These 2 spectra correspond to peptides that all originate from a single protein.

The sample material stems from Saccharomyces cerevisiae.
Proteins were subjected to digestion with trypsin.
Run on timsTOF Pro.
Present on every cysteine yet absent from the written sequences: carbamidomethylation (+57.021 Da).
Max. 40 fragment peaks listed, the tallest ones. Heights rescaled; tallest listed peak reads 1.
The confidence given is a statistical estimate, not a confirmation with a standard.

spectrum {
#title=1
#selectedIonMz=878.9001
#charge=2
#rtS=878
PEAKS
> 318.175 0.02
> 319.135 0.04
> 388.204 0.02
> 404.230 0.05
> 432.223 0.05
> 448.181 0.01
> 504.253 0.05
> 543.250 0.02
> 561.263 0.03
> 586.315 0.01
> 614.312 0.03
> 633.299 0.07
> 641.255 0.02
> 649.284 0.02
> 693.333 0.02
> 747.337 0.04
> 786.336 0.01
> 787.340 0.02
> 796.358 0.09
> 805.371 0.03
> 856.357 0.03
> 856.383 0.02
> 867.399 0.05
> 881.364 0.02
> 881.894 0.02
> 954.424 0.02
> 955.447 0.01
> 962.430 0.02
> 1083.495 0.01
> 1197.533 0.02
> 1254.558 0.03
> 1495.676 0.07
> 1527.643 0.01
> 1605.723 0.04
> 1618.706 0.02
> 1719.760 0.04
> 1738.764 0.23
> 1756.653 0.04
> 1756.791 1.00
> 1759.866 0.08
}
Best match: FNGIENQSAYEWNGK
ID confidence: 0.99
Assignments:
318.175,y3
504.253,y4
633.299,y5
796.358,y6
867.399,y7
954.424,y8
1495.676,y13
805.371,y14²⁺
319.135,b3
432.223,b4
561.263,b5
543.250,b5-H2O
786.336,b7-NH3
404.230,a4
1756.791,prec

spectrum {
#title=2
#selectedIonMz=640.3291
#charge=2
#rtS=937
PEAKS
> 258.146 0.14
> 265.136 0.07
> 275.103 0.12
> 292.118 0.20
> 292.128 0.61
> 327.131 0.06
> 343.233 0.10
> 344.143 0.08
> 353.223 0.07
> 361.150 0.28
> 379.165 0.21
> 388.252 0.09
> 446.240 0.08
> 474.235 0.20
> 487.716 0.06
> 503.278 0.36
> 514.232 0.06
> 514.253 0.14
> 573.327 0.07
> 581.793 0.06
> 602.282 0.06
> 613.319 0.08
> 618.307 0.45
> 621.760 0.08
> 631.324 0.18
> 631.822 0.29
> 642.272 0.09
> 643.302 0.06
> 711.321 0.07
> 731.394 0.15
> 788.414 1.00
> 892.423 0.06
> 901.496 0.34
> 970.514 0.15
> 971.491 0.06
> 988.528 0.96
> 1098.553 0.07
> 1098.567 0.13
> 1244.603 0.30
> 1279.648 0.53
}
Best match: YQSLGLDDLQK
ID confidence: 0.99
Assignments:
388.252,y3
503.278,y4
618.307,y5
731.394,y6
788.414,y7
901.496,y8
988.528,y9
292.128,b2
379.165,b3
258.146,y2-NH3
970.514,y9-H2O
971.491,y9-NH3
1098.567,y10-H2O
275.103,b2-NH3
361.150,b3-H2O
474.235,b4-H2O
631.324,prec-H2O²⁺
631.822,prec-NH3²⁺
1279.648,prec
344.143,int LDD

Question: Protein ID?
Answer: ISWI chromatin-remodeling complex ATPase ISW2 (ISW2, Q08773).

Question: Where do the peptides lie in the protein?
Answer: YQSLGLDDLQK (700-710), FNGIENQSAYEWNGK (711-725).

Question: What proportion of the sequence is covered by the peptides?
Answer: 26 of the 1120 residues, or 2%.